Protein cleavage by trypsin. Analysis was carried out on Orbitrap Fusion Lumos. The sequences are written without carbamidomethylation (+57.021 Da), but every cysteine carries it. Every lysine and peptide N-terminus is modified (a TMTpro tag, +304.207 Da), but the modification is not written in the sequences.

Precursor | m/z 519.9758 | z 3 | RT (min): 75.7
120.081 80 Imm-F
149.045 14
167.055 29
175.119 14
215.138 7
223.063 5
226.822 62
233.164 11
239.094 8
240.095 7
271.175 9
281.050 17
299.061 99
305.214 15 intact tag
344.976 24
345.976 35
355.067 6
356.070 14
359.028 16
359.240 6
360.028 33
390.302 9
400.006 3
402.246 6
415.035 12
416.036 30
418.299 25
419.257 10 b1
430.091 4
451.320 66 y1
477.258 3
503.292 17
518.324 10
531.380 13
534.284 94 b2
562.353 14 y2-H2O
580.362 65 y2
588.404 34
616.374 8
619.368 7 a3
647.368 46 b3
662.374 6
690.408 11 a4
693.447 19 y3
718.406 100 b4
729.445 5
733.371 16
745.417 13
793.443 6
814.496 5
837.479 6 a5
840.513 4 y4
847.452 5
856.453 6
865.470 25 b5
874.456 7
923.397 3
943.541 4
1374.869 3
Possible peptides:
1. NDLAFLEK | 99%
Molecular formula: C59[13C]14H118N12[15N]4O20; Monoisotopic mass: 1556.9059 Da; Share of listed intensity explained: 46%; Observed mass: 1556.906 Da; Order not fixed by the main ion series: none